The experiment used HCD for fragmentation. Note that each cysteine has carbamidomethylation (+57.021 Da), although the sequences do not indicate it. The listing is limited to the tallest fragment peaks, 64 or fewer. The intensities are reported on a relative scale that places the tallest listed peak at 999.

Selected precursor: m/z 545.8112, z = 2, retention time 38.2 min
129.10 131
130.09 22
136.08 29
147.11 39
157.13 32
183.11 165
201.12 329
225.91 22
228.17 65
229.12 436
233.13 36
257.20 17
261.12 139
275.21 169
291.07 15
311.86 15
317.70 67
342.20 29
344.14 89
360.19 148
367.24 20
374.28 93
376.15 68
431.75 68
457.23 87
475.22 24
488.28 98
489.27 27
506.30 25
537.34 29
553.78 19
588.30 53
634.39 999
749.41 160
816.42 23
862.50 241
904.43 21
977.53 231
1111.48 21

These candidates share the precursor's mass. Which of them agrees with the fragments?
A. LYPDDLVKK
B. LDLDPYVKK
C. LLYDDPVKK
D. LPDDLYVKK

The answer is B. The matched b and y ions number 6 for A, 15 for B, 6 for C and 7 for D.

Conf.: very strong, 99%
Annotated peaks:
m/z 147.11: y1
m/z 275.21: y2
m/z 374.28: y3
m/z 537.34: y4
m/z 634.39: y5
m/z 317.70: y5++
m/z 749.41: y6
m/z 862.50: y7
m/z 431.75: y7++
m/z 977.53: y8
m/z 489.27: y8++
m/z 229.12: b2
m/z 342.20: b3
m/z 457.23: b4
m/z 816.42: b7
m/z 129.10: y1-H2O
m/z 130.09: y1-NH3
m/z 257.20: y2-H2O
m/z 201.12: a2
m/z 228.17: internal-VK
m/z 233.13: internal-PY-CO
m/z 261.12: internal-PY
m/z 344.14: internal-DLD
m/z 360.19: internal-PYV
m/z 376.15: internal-DPY
m/z 475.22: internal-DPYV
m/z 488.28: internal-PYVK
m/z 136.08: imm Y